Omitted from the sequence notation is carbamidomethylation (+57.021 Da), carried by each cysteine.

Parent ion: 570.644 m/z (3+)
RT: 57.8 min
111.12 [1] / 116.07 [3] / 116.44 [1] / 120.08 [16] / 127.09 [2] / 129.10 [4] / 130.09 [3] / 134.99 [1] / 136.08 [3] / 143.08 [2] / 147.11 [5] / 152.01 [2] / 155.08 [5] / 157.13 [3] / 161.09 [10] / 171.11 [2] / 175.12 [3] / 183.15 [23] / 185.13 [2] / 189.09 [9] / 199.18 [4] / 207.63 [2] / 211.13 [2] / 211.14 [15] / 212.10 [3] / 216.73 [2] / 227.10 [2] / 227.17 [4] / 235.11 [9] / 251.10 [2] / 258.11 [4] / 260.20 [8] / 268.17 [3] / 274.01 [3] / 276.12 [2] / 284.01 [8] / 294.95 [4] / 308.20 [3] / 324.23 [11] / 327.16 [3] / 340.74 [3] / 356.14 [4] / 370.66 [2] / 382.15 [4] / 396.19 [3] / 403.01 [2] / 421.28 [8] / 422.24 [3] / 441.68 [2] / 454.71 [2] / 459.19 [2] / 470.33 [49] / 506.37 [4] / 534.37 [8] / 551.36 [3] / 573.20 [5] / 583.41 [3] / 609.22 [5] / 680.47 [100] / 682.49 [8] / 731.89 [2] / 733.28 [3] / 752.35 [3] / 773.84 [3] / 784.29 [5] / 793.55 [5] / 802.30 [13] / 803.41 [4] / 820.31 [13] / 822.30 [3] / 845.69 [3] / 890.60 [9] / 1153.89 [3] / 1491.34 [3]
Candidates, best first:
- TSSMDSPGGPLPLPLLK	0.99
Modifications: none
Chemical formula: C76H128N18O24S
Monoisotopic mass: 1708.9070 Da
Cleavages seen: 9 of 16
Neutral mass: 1708.910 Da
Order taken from the database: T1-S2, M4-S6, P7-G9, P12-L13, P14-L15
Identified fragments: 127.09 -> internal PG-CO, 129.10 -> y1-H2O, 130.09 -> y1-NH3, 147.11 -> y1, 155.08 -> internal PG, 161.09 -> a2, 183.15 -> internal PL-CO, 189.09 -> b2, 199.18 -> internal LL-CO, 211.14 -> internal PL, 212.10 -> internal PGG, 227.17 -> internal LL, 258.11 -> b3-H2O, 260.20 -> y2, 268.17 -> internal GPL, 276.12 -> b3, 308.20 -> internal PLP, 324.23 -> internal LPL, 340.74 -> y6 2+, 421.28 -> internal PLPL, 470.33 -> y4, 534.37 -> internal PLPLL, 551.36 -> y11 2+, 609.22 -> b6, 680.47 -> y6, 793.55 -> y7, 802.30 -> b9-H2O, 820.31 -> b9, 890.60 -> y8

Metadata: Species: Homo sapiens. Digestion protease: trypsin. Fragment ions were generated by HCD.